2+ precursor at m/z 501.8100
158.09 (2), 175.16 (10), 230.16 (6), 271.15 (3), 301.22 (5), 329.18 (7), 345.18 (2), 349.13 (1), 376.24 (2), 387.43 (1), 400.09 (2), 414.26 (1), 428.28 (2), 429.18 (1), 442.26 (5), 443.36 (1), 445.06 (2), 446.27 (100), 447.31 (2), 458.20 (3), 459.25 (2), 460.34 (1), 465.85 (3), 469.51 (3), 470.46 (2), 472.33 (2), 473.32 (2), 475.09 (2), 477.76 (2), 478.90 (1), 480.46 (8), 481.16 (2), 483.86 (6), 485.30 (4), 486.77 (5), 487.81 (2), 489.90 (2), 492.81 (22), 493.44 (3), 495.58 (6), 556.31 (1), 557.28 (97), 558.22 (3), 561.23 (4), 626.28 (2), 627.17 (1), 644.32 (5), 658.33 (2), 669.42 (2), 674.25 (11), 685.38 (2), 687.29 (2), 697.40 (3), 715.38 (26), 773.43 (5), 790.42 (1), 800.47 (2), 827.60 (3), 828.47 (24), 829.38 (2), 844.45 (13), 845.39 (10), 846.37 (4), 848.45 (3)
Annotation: y1 (175.16), y4 (446.27), b2 (458.20), b3 (557.28), b5 (715.38), b6 (828.47), y1-NH3 (158.09), y2-NH3 (271.15), b5-H2O (697.40), a6 (800.47), prec-H2O++ (492.81), y4 isotope (447.31), b3 isotope (558.22), b6 isotope (829.38)
Likeliest peptide: [+229.1629]-EVVSALR
Reliability: 65%
Alternative assignments: [+229.1629]-VDLSIAR [20%]; another sequence or form [15%]

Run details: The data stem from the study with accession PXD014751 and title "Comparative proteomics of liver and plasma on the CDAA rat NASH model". Origin (species): Rattus norvegicus. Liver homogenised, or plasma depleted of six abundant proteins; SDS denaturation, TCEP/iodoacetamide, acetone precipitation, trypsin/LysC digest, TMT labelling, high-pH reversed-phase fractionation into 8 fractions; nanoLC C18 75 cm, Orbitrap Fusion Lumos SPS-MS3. Recorded for this sample: strain: Han Wistar (RjHan:WI); time: 12 weeks on diet; diet: CDAA and CSAA animals mixed in one TMT plex. Digestion was done with trypsin. Instrument = Orbitrap Fusion Lumos; fragmentation = CID. The fragment scans are low resolution (about ±0.5 m/z).